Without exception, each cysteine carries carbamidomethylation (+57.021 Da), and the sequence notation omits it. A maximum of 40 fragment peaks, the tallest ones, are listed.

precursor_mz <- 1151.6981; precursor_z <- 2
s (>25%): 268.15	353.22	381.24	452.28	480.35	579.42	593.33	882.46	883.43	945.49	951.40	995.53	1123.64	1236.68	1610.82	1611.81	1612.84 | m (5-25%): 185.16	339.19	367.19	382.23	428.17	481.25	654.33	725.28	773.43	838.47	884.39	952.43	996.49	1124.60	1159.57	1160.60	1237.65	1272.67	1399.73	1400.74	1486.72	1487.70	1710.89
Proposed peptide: VLPGLLVPLQITLGDIYTQLK[+8.0142]
Reliability: almost certain, 99%
Alternative assignments: none in contention
Share of listed intensity explained: 47%
Cleavages seen: 10 of 20
Source protein: Putative RNA polymerase II subunit B1 CTD phosphatase RPAP2 (RPAP2, Q8IXW5)
Position in protein: 513-533
Protein's organism: Homo sapiens
Neutral mass: 2301.382 Da
Order not fixed by the main ion series: V1-G4, P8-L9, T12-L13, G14-D15, I16-Q19, L20-K21
Labelled peaks: 185.16 a2+, 268.15 y2+, 339.19 a4+, 367.19 b4+, 452.28 a5+, 480.35 b5+, 481.25 b5+ isotope, 593.33 b6+, 773.43 y6+, 945.49 y8+, 1159.57 y10+, 1160.60 y10+ isotope, 1272.67 y11+, 1400.74 y12+, 1610.82 y14+, 1611.81 y14+ isotope

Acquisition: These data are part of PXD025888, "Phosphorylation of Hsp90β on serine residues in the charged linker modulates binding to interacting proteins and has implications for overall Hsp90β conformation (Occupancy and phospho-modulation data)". The biological source of the sample is Homo sapiens. The peptides were measured on Orbitrap Fusion. Fragment tolerance: 0.5 m/z.